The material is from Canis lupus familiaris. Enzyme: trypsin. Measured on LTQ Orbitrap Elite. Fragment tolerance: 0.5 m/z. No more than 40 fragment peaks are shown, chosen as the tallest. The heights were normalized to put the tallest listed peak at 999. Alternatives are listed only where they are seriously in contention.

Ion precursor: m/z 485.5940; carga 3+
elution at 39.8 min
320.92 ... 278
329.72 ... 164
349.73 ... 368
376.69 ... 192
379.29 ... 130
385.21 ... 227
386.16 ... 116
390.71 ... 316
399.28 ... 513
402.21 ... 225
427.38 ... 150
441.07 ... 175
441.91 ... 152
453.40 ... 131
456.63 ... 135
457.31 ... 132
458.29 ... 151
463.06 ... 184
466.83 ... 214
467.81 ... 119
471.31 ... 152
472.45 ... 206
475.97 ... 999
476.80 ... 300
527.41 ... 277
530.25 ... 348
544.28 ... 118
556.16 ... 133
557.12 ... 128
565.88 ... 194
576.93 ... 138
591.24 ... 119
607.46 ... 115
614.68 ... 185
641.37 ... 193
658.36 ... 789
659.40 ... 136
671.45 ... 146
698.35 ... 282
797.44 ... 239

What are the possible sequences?
C(+57.02)IRNPGVQQVQR
Conf.: almost certain

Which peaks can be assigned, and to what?
658.36 is y5; 399.28 is b7^2; 349.73 is b6^2; 530.25 is y4; 698.35 is b6; 527.41 is b9^2; 797.44 is b7; 385.21 is y3-17; 402.21 is y3; 329.72 is y5^2; 576.93 is b10^2; 659.40 is y5 M+1; 379.29 is y6^2; 591.24 is y10^2; 544.28 is b4

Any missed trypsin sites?
1 missed, following R3.